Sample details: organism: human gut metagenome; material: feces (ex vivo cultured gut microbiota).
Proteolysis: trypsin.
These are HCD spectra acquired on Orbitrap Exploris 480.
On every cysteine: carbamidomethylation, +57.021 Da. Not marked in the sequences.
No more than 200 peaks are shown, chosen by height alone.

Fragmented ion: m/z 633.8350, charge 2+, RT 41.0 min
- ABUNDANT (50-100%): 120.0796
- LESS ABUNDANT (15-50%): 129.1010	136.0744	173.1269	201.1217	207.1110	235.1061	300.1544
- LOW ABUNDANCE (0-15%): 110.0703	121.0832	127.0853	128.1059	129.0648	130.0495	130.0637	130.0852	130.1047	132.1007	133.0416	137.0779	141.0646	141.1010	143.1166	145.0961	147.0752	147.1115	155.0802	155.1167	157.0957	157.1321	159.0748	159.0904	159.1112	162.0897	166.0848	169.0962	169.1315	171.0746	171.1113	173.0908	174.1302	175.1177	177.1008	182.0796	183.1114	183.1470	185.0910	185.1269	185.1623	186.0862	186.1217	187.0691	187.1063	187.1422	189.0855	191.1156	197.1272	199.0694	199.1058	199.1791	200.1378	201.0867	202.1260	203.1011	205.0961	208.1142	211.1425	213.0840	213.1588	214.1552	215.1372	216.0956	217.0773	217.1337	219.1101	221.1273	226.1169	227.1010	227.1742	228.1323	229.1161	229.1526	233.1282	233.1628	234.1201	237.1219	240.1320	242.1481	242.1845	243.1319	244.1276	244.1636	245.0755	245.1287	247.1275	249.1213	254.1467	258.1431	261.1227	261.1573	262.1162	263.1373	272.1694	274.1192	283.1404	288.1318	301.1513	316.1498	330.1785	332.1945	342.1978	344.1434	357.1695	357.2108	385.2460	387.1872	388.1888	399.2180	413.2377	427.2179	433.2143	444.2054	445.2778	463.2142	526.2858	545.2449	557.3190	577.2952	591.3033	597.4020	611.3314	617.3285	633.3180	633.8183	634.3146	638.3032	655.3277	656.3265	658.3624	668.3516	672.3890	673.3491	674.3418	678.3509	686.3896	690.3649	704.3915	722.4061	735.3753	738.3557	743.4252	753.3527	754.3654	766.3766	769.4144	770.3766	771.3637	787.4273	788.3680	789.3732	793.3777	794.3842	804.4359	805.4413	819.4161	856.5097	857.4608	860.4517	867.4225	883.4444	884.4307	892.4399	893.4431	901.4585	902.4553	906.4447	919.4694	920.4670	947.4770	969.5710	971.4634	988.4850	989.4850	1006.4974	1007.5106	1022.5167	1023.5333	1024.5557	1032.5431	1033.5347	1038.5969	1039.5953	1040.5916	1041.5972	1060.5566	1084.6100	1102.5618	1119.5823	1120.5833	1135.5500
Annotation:
| m/z | ion |
|---|---|
| 120.0796 | imm F |
| 121.0832 | imm F isotope |
| 132.1007 | y(1) |
| 207.1110 | a(2) |
| 208.1142 | a(2) isotope |
| 229.1161 | y(2)-H2O |
| 235.1061 | b(2) |
| 247.1275 | y(2) |
| 316.1498 | int SID |
| 330.1785 | b(3)-H2O |
| 357.2108 | int IDK |
| 444.2054 | y(4)-H2O |
| 463.2142 | b(4) |
| 545.2449 | y(5)-H2O |
| 591.3033 | b(5) |
| 686.3896 | b(6)-H2O |
| 704.3915 | b(6) |
| 787.4273 | b(7)-H2O |
| 804.4359 | y(7) |
| 805.4413 | b(7) |
| 901.4585 | y(8)-H2O |
| 902.4553 | b(8)-NH3 |
| 919.4694 | y(8) |
| 920.4670 | y(8) isotope |
| 1032.5431 | y(9) |
| 1102.5618 | y(10)-NH3 |
| 1119.5823 | y(10) |
| 1120.5833 | y(10) isotope |
| 1135.5500 | b(10) |
Rank 1: FSIDKLTNTDL
Match probability: 99%
Mods: none | Molecular formula: C56H91N13O20 | Theoretical neutral mass: 1265.6503 Da | Share of listed intensity explained: 25% | Cleavages seen: 9 of 10 | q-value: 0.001 | Measured neutral mass: 1265.655 Da | Specificity: one end was not made by the enzyme